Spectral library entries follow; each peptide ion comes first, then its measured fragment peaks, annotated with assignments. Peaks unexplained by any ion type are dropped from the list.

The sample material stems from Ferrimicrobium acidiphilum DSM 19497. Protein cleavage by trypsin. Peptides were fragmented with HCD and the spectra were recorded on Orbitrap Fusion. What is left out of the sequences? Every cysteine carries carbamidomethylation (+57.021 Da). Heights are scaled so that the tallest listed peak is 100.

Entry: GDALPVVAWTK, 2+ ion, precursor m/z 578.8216
169.133 1 internal PV-28
173.056 2 b2
197.128 2 internal PV
216.098 4 a3
226.082 2 b3-18
244.093 38 b3
248.160 1 y2
296.197 1 internal PVV
329.182 10 a4
357.178 6 b4
367.234 3 internal PVVA
400.737 20 y7^2
434.240 3 y3
457.280 2 y8^2
505.278 5 y4
553.313 4 internal PVVAW
604.346 7 y5
654.363 2 internal PVVAWT
703.416 3 y6
782.456 2 y7-18
800.468 100 y7
913.549 3 y8
984.583 2 y9
Match confidence: 99%

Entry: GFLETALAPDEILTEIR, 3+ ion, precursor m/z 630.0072
175.118 6 y1
177.102 18 a2
205.096 17 b2
213.087 17 internal PD
215.139 5 internal LT
243.133 10 internal LE
284.124 5 internal APD
286.175 8 internal TAL
288.202 19 y2
302.133 4 internal ETA
316.191 9 y5^2
318.181 13 b3
342.130 26 internal PDE
397.210 6 internal LAPD
413.167 7 internal APDE
417.246 23 y3
447.223 4 b4
455.216 10 internal PDEI
486.256 4 y8-17^2
518.294 98 y4
530.258 4 b5-18
534.291 12 y9-18^2
543.297 84 y9^2
548.271 5 b5
568.298 4 internal PDEIL
578.816 26 y10^2
601.299 14 b6-18
613.364 4 y5-18
619.309 17 b6
714.385 15 b7-18
732.396 17 b7
744.462 33 y6
775.432 5 a8
785.422 22 b8-18
803.431 32 b8
855.494 6 y7-18
873.505 29 y7
988.531 37 y8
1067.575 11 y9-18
1085.585 100 y9
1126.546 9 b11-18
1144.556 17 b11
1156.623 23 y10
1257.636 9 b12
1269.709 7 y11
Match confidence: 99%

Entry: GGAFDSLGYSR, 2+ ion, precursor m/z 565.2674
120.081 45 imm. F
129.066 10 internal GA
186.088 17 b3
334.142 10 internal AFD
482.237 66 y4
595.323 27 y5
682.354 90 y6
797.383 100 y7
944.452 40 y8
Match confidence: 99%

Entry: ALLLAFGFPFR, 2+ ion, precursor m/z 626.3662
120.081 4 imm. F
157.133 12 a2
185.128 26 b2
199.181 8 internal LL-28
227.175 7 internal LL
298.213 42 b3
411.296 8 b4
419.241 14 y3
482.336 8 b5
566.309 13 y4
623.332 44 y5
770.400 76 y6
841.437 100 y7
954.521 57 y8
1067.605 19 y9
Match confidence: 99%